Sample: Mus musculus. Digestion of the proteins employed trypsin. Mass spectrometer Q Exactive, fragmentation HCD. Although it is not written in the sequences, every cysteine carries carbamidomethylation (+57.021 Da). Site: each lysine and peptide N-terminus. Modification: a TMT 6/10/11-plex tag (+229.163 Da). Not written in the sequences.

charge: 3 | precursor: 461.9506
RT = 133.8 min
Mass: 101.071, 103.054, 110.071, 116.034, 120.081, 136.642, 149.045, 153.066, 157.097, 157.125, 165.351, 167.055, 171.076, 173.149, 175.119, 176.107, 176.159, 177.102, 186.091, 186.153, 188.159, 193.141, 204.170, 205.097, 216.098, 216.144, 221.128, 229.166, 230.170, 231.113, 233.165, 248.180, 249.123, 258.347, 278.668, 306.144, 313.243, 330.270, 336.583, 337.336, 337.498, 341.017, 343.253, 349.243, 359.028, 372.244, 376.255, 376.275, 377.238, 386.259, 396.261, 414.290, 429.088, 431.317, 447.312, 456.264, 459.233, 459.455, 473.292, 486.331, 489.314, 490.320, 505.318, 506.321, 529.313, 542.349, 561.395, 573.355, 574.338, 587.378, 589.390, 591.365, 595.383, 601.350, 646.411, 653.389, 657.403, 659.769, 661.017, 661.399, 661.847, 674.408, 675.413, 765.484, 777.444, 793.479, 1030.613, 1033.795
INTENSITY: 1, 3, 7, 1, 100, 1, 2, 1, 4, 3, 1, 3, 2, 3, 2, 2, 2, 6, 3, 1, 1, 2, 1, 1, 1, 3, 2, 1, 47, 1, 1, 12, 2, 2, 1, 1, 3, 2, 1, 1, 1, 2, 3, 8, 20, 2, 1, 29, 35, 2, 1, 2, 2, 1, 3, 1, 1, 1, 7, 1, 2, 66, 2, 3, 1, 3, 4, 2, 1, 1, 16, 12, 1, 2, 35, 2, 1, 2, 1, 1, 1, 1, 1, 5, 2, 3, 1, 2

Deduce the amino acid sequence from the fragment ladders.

Precursor m/z = 461.9506, charge = 3+, neutral mass = 1382.830 Da.

b series, reading in from the N-terminus, initial value a proton (1.007):
b1 377.238: +376.231 = F with the terminal +229.16
b2 490.320: +113.082 = L/I
b3 589.390: +99.070 = V
b4 646.411: +57.021 = G
b5 793.479: +147.068 = F
Difference between MH+ less water and the last b ion: 572.35 = an unread stretch

Sequence with mass gaps: FLVGF(572.35 Da). Each L may be isoleucine.

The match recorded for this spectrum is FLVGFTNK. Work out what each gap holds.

Gap 572.35 -> TNK[+229.1629] (572.349)
Peptide mass: 1382.833 Da (calculated).

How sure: 0.99
Labelled peaks: imm F = 120.081 | internal VG = 157.097 | internal GF-28 = 177.102 | internal GF = 205.097 | internal TN = 216.098 | internal FT-28 = 221.128 | tag ion = 230.170 | internal FT-18 = 231.113 | internal FT = 249.123 | internal GFT = 306.144 | a1 = 349.243 | y1 = 376.275 | b1 = 377.238 | y2-17 = 473.292 | b2 = 490.320 | a3 = 561.395 | y3-18 = 573.355 | y3-17 = 574.338 | b3 = 589.390 | y3 = 591.365 | b4 = 646.411 | a5 = 765.484 | y5-18 = 777.444 | b5 = 793.479